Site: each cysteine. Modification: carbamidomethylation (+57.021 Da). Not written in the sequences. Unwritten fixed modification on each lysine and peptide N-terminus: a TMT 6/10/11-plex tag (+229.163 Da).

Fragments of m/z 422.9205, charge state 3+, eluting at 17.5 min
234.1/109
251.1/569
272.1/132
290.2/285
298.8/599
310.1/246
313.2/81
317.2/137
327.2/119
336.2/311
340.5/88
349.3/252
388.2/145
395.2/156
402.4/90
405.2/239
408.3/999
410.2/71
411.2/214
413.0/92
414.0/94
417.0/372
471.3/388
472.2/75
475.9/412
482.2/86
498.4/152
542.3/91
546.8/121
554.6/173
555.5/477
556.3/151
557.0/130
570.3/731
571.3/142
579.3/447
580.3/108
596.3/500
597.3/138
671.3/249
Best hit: SPGVTPARPR (0.99)
PTMs: only the fixed ones
Theoretical neutral mass: 1265.7407 Da
Share of listed intensity explained: 52%
Backbone bonds with an ion: 6 of 9
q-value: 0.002
Source protein: Epidermal growth factor-like protein 7 (Egfl7, Q9QXT5)
Residues: 77-86
Protein's organism: Mus musculus
Neutral mass: 1265.740 Da
Identified fragments: 272.1 (y2), 298.8 (y5(2+)), 317.2 (b1), 336.2 (b5(2+)), 349.3 (y6(2+)), 410.2 (y3-H2O), 411.2 (y3-NH3 or b7-H2O(2+)), 417.0 (parent-H2O(3+)), 471.3 (b3), 472.2 (b3 M+1), 475.9 (y9(2+)), 482.2 (y4-NH3), 498.4 (b8(2+)), 542.3 (a4), 546.8 (b9(2+)), 570.3 (b4), 571.3 (b4 M+1), 596.3 (y5), 597.3 (y5 M+1), 671.3 (b5)

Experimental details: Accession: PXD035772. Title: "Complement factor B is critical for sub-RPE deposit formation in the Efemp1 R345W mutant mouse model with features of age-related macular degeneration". The sample was prepared from Mus musculus. Proteins were digested with trypsin. Precursors were fragmented using CID; instrument: Orbitrap Fusion Lumos. Fragment tolerance: 0.5 m/z.